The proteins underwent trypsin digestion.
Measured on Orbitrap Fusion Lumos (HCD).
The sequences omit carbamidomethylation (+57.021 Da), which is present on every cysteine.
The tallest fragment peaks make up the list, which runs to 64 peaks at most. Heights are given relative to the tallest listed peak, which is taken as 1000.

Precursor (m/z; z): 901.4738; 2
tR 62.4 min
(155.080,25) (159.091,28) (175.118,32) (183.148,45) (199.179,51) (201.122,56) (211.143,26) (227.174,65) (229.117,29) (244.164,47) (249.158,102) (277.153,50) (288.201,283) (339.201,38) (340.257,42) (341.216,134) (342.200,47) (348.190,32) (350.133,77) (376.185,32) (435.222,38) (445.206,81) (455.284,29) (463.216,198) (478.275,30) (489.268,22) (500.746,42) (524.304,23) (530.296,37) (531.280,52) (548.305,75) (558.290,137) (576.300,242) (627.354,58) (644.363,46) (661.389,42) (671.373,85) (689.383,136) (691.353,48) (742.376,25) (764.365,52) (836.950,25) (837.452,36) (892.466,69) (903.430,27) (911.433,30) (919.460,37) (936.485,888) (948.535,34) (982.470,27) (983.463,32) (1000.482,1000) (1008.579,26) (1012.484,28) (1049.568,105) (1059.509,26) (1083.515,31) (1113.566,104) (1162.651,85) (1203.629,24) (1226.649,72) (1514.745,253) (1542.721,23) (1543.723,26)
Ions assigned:
m/z 175.118: y_1
m/z 691.353: y_6
m/z 903.430: y_8
m/z 1000.482: y_9
m/z 500.746: y_9 2+
m/z 1113.566: y_10
m/z 1226.649: y_11
m/z 201.122: b_2
m/z 348.190: b_3
m/z 463.216: b_4
m/z 576.300: b_5
m/z 689.383: b_6
m/z 627.354: y_6-CH4SO
m/z 742.376: y_7-CH4SO
m/z 936.485: y_9-CH4SO
m/z 982.470: y_9-H2O
m/z 983.463: y_9-NH3
m/z 1049.568: y_10-CH4SO
m/z 1162.651: y_11-CH4SO
m/z 445.206: b_4-H2O
m/z 558.290: b_5-H2O
m/z 671.373: b_6-H2O
m/z 435.222: a_4
m/z 548.305: a_5
m/z 661.389: a_6
m/z 892.466: prec-H2O 2+
m/z 183.148: IP-CO internal
m/z 199.179: IL-CO internal
m/z 211.143: IP internal
m/z 227.174: IL internal
m/z 229.117: DI internal
m/z 340.257: ILI internal
m/z 342.200: DIL internal
m/z 350.133: SFD internal
m/z 376.185: FDI internal
m/z 455.284: DILI internal
m/z 489.268: FDIL internal
Top candidate: LSFDILIPPDQIM[Oxidation]GAR (prob. 99%)
Elemental formula: C81H132N20O24S | Calculated monoisotopic mass: 1800.9444 Da | Precursor mass error: -6.3 ppm | Matched intensity: 73% | Backbone bonds with an ion: 9 of 15 | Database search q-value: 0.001 | Precursor neutral mass: 1800.933 Da | Order not fixed by the main ion series: L1-S2, P9-D10, Q11-A15